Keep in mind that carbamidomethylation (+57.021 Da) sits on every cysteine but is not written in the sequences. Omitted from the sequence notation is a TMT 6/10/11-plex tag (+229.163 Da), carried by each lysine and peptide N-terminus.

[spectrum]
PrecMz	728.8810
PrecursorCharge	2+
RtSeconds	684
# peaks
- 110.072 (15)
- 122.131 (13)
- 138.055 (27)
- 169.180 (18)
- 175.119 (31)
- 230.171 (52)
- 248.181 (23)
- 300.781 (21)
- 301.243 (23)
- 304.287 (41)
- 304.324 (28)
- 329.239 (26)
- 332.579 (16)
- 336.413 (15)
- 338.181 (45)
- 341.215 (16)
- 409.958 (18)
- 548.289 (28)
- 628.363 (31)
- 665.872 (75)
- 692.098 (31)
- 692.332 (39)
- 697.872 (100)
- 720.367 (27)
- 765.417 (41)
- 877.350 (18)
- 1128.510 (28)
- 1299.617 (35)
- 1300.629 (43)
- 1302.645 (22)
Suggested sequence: VNANHPQEYR
Match confidence: 99%
Calculated monoisotopic mass: 1455.7422 Da | Mass error: +3.6 ppm | Cleavages seen: 5 of 9 | From protein: Interleukin-6 receptor subunit beta (Il6st, P40190) | Taxon: Rattus norvegicus | Stretches of unproven order: N2-N4, P6-E8
Matched peaks: 110.072 (Imm-H) | 175.119 (y1) | 230.171 (intact tag) | 301.243 (a1) | 329.239 (b1) | 338.181 (y2) | 628.363 (b4) | 692.332 (y5) | 720.367 (parent-NH3^2+) | 765.417 (b5) | 1128.510 (y9)

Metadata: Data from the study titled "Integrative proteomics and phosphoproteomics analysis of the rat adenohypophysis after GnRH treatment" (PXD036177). The sample was taken from Rattus norvegicus. Conditions of this sample: material: adenohypophysis; multiplexed conditions: negative control and GnRH (gonadorelin) treated. The protein sample was treated with trypsin for digestion. The instrument was Q Exactive HF, and the fragmentation method was HCD.